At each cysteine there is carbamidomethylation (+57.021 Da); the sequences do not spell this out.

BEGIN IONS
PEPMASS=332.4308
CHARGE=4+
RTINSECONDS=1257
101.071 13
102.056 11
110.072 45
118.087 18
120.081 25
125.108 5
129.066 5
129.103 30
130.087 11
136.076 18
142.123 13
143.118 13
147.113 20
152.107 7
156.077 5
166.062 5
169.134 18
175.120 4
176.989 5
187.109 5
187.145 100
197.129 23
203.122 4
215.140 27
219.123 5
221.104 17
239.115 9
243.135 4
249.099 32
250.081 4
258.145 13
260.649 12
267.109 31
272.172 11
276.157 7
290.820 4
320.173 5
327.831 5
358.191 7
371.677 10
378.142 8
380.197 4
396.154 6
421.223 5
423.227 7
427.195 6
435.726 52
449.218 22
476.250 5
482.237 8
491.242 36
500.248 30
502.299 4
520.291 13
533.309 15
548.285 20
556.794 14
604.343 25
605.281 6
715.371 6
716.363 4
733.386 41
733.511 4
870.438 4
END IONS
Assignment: LTLEHEATREK (almost certain)
Modified residues: none | Calculated monoisotopic mass: 1325.6939 Da | Error: +0.1 ppm | Matched intensity: 65% | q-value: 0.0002
Annotated peaks: 102.06 (Imm-E), 110.07 (Imm-H), 129.10 (y1-H2O), 130.09 (y1-NH3), 147.11 (y1), 187.15 (a2), 197.13 (b2-H2O), 215.14 (b2), 239.12 (internal EH-CO), 243.14 (internal LE), 249.10 (internal EH-H2O), 258.15 (y2-H2O), 267.11 (internal EH), 276.16 (y2), 290.82 (y7+++), 358.19 (y6-H2O++), 378.14 (internal EHE-H2O), 380.20 (internal LEH), 396.15 (internal EHE), 435.73 (y7++), 491.24 (y8-H2O++), 500.25 (y8++), 533.31 (y4), 556.79 (y9++), 604.34 (y5), 715.37 (y6-H2O), 716.36 (y6-NH3), 733.39 (y6), 870.44 (y7)

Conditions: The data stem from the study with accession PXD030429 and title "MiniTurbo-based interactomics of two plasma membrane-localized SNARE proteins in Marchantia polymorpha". Species: Marchantia polymorpha. Digestion: trypsin. Run on Q Exactive, fragmented with HCD.